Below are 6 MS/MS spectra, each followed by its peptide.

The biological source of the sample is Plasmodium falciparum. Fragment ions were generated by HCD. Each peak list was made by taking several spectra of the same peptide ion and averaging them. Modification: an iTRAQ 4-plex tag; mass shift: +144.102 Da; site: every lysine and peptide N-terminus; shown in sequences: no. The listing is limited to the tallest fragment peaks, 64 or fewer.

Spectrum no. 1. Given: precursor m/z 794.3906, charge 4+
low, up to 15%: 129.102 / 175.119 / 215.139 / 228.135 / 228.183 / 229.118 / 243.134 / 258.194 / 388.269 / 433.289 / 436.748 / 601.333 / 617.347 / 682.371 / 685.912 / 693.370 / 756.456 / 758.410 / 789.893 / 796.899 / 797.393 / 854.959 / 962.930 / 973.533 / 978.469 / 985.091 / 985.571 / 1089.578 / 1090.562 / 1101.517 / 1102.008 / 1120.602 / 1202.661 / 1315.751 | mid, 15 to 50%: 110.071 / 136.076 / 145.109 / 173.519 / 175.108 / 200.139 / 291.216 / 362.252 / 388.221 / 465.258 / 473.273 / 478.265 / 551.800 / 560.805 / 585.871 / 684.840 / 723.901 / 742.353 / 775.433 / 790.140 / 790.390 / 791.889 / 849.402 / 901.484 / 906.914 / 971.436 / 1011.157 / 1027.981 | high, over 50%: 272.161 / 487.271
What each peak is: {"291.22": "y1 +K", "362.25": "y2 +A", "433.29": "y3 +A", "693.37": "y5 +ME", "684.84": "y10(2+)", "742.35": "y11(2+) +D", "791.89": "y12(2+) +V", "849.40": "y13(2+) +D", "906.91": "y14(2+) +D", "971.44": "y15(2+) +E", "1027.98": "y16(2+) +L", "1101.52": "y17(2+) +F", "775.43": "b5", "388.22": "b5(2+)", "436.75": "b6(2+) +P", "973.53": "b7 +T", "487.27": "b7(2+)", "1120.60": "b8 +F", "560.81": "b8(2+)", "617.35": "b9(2+) +L", "796.90": "b12(2+) +EDD", "962.93": "y15-NH3(2+)", "758.41": "b5-NH3", "478.27": "b7-H2O(2+)", "551.80": "b8-H2O(2+)", "789.89": "p-H2O(4+)", "790.14": "p-NH3(4+)", "215.14": "int LE-CO", "243.13": "int LE", "145.11": "intact tag", "790.39": "p-NH3(4+) 13C", "797.39": "b12(2+) 13C", "1102.01": "y17(2+) 13C"}
Call: VNRFNPTFLEDDVDENERFMEAAK 0.99
Chemical formula: C133[13C]6H212N36[15N]2O45S | Share of listed intensity explained: 55%

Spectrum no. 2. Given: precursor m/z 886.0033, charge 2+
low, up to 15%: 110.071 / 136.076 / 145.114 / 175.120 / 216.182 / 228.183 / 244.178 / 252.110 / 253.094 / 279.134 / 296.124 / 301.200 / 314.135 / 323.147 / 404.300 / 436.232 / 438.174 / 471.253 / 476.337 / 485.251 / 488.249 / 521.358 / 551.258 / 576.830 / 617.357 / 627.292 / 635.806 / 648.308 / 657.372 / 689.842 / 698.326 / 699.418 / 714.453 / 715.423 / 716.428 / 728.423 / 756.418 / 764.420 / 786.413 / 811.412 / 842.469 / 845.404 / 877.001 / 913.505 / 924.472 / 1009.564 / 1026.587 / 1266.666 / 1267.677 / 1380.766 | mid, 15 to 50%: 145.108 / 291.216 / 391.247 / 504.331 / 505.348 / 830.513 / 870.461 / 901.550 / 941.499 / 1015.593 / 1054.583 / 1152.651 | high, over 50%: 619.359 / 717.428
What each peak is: {"291.22": "y1 +K", "404.30": "y2 +L", "505.35": "y3 +T", "717.43": "y5 +PD", "830.51": "y6 +L", "901.55": "y7 +A", "1015.59": "y8 +N", "1152.65": "y9 +H", "576.83": "y9(2+)", "1267.68": "y10 +D", "1380.77": "y11 +L", "764.42": "y12(2+) +F", "244.18": "b1 +V", "391.25": "b2 +F", "504.33": "b3 +L", "619.36": "b4 +D", "756.42": "b5 +H", "870.46": "b6 +N", "941.50": "b7 +A", "471.25": "b7(2+)", "1054.58": "b8 +L", "1266.67": "b10 +PD", "699.42": "y5-H2O", "924.47": "b7-NH3", "216.18": "a1", "476.34": "a3", "728.42": "a5", "842.47": "a6", "913.51": "a7", "1026.59": "a8", "877.00": "p-H2O(2+)", "252.11": "int HN", "253.09": "int DH", "296.12": "int PDT-H2O", "314.14": "int PDT", "323.15": "int HNA", "436.23": "int HNAL", "438.17": "int DHNA", "110.07": "Imm-H", "145.11": "intact tag"}
Call: VFLDHNALPDTLK 0.99
Chemical formula: C76[13C]6H131N19[15N]2O22 | Share of listed intensity explained: 87%

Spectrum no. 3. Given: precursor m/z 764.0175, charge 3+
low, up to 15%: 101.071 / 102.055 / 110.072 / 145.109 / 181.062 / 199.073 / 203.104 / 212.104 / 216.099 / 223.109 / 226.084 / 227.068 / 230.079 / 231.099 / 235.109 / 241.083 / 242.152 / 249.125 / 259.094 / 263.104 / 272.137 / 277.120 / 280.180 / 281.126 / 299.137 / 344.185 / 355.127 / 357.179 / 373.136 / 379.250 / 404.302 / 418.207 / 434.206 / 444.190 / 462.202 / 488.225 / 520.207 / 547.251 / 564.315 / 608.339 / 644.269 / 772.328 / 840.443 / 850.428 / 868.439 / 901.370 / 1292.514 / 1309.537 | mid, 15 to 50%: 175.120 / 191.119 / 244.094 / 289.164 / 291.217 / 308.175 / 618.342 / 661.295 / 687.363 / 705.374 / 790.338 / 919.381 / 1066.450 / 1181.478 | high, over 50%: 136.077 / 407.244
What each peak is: {"175.12": "y1 +R", "289.16": "y2 +N", "418.21": "y3 +E", "547.25": "y4 +E", "661.30": "y5 +N", "790.34": "y6 +E", "919.38": "y7 +E", "1066.45": "y8 +F", "1181.48": "y9 +D", "1309.54": "y10 +Q", "308.18": "b1 +Y", "407.24": "b2 +V", "618.34": "b4 +PN", "705.37": "b5 +S", "868.44": "b6 +Y", "272.14": "y2-NH3", "644.27": "y5-NH3", "772.33": "y6-H2O", "901.37": "y7-H2O", "1292.51": "y10-NH3", "687.36": "b5-H2O", "850.43": "b6-H2O", "280.18": "a1", "379.25": "a2", "840.44": "a6", "212.10": "int PN", "216.10": "int QD-CO", "231.10": "int EE-CO", "235.11": "int DF-CO", "241.08": "int EE-H2O", "242.15": "int LQ", "244.09": "int QD", "249.13": "int FE-CO", "259.09": "int EE", "263.10": "int DF", "277.12": "int FE", "281.13": "int PNS-H2O", "299.14": "int PNS", "355.13": "int EEN-H2O", "357.18": "int LQD", "373.14": "int EEN", "462.20": "int PNSY", "520.21": "int QDFE", "101.07": "Imm-Q", "102.06": "Imm-E", "136.08": "Imm-Y", "145.11": "intact tag"}
Call: YVPNSYLQDFEENEENR 0.99
Chemical formula: C97[13C]3H144N25[15N]O36 | Share of listed intensity explained: 80%

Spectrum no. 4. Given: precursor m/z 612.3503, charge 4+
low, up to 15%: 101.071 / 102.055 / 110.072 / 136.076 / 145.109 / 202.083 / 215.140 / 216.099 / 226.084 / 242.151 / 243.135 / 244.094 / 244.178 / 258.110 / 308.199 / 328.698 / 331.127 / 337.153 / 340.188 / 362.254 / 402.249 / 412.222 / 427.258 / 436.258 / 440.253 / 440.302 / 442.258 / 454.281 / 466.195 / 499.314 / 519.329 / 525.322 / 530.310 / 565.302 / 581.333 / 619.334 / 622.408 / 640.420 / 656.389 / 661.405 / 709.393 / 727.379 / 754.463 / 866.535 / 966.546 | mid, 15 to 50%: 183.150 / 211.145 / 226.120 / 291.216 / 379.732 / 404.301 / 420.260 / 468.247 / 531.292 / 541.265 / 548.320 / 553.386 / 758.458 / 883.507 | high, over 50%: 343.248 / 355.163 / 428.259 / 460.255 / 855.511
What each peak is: {"291.22": "y1 +K", "420.26": "y2 +E", "548.32": "y3 +Q", "661.41": "y4 +I", "758.46": "y5 +P", "379.73": "y5(2+)", "855.51": "y6 +P", "428.26": "y6(2+)", "244.18": "b1 +V", "343.25": "b2 +V", "440.30": "b3 +P", "553.39": "b4 +L", "640.42": "b5 +S", "754.46": "b6 +N", "883.51": "b7 +E", "402.25": "y2-H2O", "530.31": "y3-H2O", "531.29": "y3-NH3", "966.55": "y7-NH3", "622.41": "b5-H2O", "183.15": "int PL-CO", "202.08": "int SN", "211.15": "int PL", "215.14": "int EI-CO", "216.10": "int NE-CO", "226.08": "int NE-H2O", "226.12": "int PQ", "242.15": "int IQ", "243.14": "int EI", "244.09": "int NE", "258.11": "int QE", "308.20": "int PPI", "331.13": "int SNE", "337.15": "int EPQ-H2O", "355.16": "int EPQ", "412.22": "int PLSN", "436.26": "int IQPP", "468.25": "int PQEI", "541.27": "int PLSNE", "565.30": "int PPIQE", "581.33": "int PQEII", "709.39": "int PQEIIQ", "101.07": "Imm-Q", "102.06": "Imm-E", "145.11": "intact tag"}
Call: VVPLSNEPQEIIQPPIQEK 0.99
Chemical formula: C105[13C]6H184N26[15N]2O33 | Share of listed intensity explained: 80%

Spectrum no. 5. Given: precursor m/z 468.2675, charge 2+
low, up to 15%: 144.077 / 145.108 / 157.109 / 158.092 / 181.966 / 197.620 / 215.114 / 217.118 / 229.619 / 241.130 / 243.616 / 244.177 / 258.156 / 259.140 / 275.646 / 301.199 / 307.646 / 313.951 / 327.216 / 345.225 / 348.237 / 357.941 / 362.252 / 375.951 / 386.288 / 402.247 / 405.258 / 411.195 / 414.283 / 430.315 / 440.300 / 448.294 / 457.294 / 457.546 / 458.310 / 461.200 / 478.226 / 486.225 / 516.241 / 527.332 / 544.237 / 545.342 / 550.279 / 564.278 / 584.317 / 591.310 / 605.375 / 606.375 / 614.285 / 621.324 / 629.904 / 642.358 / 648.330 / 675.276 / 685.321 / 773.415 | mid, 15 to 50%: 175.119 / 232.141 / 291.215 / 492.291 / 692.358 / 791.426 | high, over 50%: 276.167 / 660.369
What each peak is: {"175.12": "y1 +R", "276.17": "y2 +T", "478.23": "y4 +SD", "591.31": "y5 +I", "692.36": "y6 +T", "244.18": "b1 +V", "345.23": "b2 +T", "458.31": "b3 +I", "545.34": "b4 +S", "660.37": "b5 +D", "157.11": "y1-H2O", "158.09": "y1-NH3", "258.16": "y2-H2O", "259.14": "y2-NH3", "461.20": "y4-NH3", "327.22": "b2-H2O", "440.30": "b3-H2O", "527.33": "b4-H2O", "642.36": "b5-H2O", "430.32": "a3", "145.11": "intact tag"}
Call: VTISDTR 0.99
Chemical formula: C36[13C]3H70N11[15N]O14 | Share of listed intensity explained: 52%

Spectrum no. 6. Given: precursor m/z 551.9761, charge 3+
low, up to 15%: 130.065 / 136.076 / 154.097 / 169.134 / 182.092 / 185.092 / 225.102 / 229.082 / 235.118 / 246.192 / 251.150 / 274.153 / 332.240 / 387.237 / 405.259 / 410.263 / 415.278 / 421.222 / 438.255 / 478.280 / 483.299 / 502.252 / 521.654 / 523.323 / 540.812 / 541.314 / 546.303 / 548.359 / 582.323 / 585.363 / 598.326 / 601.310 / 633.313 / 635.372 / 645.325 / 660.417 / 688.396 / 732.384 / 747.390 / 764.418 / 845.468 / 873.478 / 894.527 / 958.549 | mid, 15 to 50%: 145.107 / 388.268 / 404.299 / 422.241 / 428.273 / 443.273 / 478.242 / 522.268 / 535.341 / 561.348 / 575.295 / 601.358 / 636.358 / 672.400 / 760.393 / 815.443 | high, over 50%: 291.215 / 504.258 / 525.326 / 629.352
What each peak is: {"291.22": "y1 +K", "428.27": "y2 +H", "525.33": "y3 +P", "894.53": "y6 +IQQ", "443.27": "b3 +VAQ", "629.35": "b4 +W", "760.39": "b5 +M", "873.48": "b6 +I", "410.26": "y2-H2O", "635.37": "y4-H2O", "636.36": "y4-NH3", "764.42": "y5-NH3", "415.28": "a3", "601.36": "a4", "546.30": "p-NH3(3+)", "145.11": "intact tag"}
Call: VAQWMIQQPHK 0.99
Chemical formula: C70[13C]6H120N20[15N]2O17S | Share of listed intensity explained: 43%